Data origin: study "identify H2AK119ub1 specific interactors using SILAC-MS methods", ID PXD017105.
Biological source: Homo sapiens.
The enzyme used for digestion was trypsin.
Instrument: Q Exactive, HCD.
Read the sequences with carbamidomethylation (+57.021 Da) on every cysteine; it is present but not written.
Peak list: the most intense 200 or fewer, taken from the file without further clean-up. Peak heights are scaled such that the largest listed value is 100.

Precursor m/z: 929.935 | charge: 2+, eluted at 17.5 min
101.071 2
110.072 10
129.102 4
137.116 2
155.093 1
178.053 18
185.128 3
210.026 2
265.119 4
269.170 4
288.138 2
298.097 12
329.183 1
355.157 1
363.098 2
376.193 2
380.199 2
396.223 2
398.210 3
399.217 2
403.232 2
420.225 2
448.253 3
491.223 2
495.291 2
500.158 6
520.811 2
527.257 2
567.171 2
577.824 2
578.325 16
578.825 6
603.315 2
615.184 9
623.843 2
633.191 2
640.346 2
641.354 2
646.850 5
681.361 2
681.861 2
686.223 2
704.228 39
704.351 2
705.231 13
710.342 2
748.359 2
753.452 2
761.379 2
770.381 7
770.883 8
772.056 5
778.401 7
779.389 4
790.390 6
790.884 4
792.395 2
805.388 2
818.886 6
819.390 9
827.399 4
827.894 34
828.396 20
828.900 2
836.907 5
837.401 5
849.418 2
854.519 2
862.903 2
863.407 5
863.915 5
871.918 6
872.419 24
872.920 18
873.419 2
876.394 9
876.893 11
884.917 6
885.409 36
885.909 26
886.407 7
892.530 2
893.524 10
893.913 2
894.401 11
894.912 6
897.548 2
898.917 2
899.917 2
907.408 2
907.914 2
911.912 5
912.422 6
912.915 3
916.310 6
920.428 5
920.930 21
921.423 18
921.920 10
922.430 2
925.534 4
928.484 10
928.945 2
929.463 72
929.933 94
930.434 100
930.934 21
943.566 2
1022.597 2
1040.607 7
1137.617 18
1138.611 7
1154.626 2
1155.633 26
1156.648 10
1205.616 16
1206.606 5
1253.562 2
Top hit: DR(+10.01)R(+10.01)PLLTAPDHCSDDA
Posterior probability: 99%
Also possible: none close
Modifications: a heavy SILAC label on R2 and a heavy SILAC label on R3
Formula: C62[13C]12H119N17[15N]8O28S
Calculated mass: 1857.8542 Da
Share of listed intensity explained: 68%
Backbone bonds with an ion: 9 of 15
Protein: RNA exonuclease 4 (REXO4, Q9GZR2)
Precursor neutral mass: 1857.855 Da
Annotation: 930.434: prec 2+ M+1 | 929.933: prec 2+ | 704.228: y6 | 885.409: b15 2+ | 827.894: b14 2+ | 1155.633: b10 | 885.909: b15 2+ M+1 | 872.419: y15 2+ | 920.930: prec-H2O 2+ | 930.934: prec 2+ M+2 | 828.396: b14 2+ M+1 | 921.423: prec-H2O 2+ M+1 | 1137.617: b10-H2O | 872.920: y15 2+ M+1 | 578.325: b10 2+ | 705.231: y6 M+1 | 298.097: internal HC | 876.893: b15-NH3 2+ | 921.920: prec-H2O 2+ M+2 | 110.072: immonium H | 876.394: b15-H2O 2+ | 819.390: b14-NH3 2+ | 770.883: b13 2+ M+1 | 1138.611: b10-H2O M+1 | 886.407: b15 2+ M+2 | 1040.607: b9 | 770.381: b13 2+ | 578.825: b10 2+ M+1 | 500.158: internal DHCS | 916.310: y8 | 818.886: b14-H2O 2+ | 646.850: b11 2+ | 863.407: y15-H2O 2+ | 863.915: y15-H2O 2+ M+1 | 925.534: b8-H2O | 265.119: b2-NH3 | 448.253: b3 | 873.419: y15 2+ M+2 | 520.811: b9 2+ | 854.519: b7-H2O | 828.900: b14 2+ M+2 | 363.098: internal CSD | 567.171: y5 | 761.379: b13-H2O 2+ | 686.223: y6-H2O | 753.452: b6-H2O | 943.566: b8 | 1022.597: b9-H2O